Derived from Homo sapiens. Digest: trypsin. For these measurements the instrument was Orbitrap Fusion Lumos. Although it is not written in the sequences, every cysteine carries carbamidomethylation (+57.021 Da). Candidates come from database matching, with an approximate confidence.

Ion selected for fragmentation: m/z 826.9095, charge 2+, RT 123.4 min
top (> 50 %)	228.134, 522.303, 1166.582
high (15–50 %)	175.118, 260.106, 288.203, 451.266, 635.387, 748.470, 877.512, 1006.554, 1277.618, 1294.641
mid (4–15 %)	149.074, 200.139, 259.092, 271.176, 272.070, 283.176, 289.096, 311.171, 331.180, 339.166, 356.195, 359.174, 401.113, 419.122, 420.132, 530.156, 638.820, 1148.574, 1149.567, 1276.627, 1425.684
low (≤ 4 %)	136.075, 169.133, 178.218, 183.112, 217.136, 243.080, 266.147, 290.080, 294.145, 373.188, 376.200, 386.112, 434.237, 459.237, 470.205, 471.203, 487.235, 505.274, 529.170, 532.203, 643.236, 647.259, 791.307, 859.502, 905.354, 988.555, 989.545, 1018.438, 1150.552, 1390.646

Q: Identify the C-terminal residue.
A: Arginine (R).

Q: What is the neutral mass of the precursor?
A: It is 1651.804 Da, since (m/z − 1.00728) × 2 gives that value.

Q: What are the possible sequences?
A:
  GGLMQCEELIAYLR (confidence 99%)

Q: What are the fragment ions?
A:
mz,ion
136.075,Y immonium
175.118,y1
200.139,a3
228.134,b3
259.092,int. EE
260.106,int. MQ
271.176,y2-NH3
272.070,int. CE-H2O
288.203,y2
289.096,int. QC
290.080,int. CE
331.180,a4
359.174,b4
373.188,int. LMQ
401.113,int. CEE-H2O
419.122,int. CEE
434.237,y3-NH3
451.266,y3
459.237,a5
470.205,b5-NH3
487.235,b5
505.274,y4-NH3
522.303,y4
532.203,int. CEEL
635.387,y5
638.820,y10-H2O^2
647.259,b6
748.470,y6
859.502,y7-H2O
877.512,y7
905.354,b8
1006.554,y8
1018.438,b9
1148.574,y9-H2O
1149.567,y9-NH3
1166.582,y9
1276.627,y10-H2O
1277.618,y10-NH3
1294.641,y10
1425.684,y11

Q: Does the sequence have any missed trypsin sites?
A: None.